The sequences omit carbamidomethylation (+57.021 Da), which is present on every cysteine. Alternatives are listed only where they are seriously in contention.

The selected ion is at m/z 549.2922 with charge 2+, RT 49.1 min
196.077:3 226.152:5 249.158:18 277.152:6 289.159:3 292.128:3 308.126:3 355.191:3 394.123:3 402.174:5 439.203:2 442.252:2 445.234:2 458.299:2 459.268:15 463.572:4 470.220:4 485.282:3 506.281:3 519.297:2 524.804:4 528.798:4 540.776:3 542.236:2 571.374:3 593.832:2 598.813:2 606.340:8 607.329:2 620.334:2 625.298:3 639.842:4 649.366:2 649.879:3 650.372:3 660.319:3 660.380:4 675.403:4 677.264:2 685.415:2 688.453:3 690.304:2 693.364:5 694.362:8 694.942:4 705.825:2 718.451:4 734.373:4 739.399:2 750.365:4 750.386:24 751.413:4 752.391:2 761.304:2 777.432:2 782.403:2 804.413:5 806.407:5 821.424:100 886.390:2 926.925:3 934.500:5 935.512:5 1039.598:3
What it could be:
1) YIAGSFGLNR (confidence 0.80)
2) YLAGSFGLNR (confidence 0.20)
Assigned peaks (first sequence): 821.42 (y8), 750.39 (y7), 249.16 (a2), 459.27 (y4), 606.34 (y5), 277.15 (b2), 693.36 (y6), 935.51 (y9+i), 804.41 (y8-NH3), 934.50 (y9), 540.78 (precursor-NH3(2+)), 292.13 (internal GSF), 289.16 (y2)

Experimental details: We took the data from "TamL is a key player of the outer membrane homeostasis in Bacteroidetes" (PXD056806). Species: Flavobacterium johnsoniae. The sample: medium: CYE medium. Protease: trypsin. These spectra were measured on timsTOF Pro.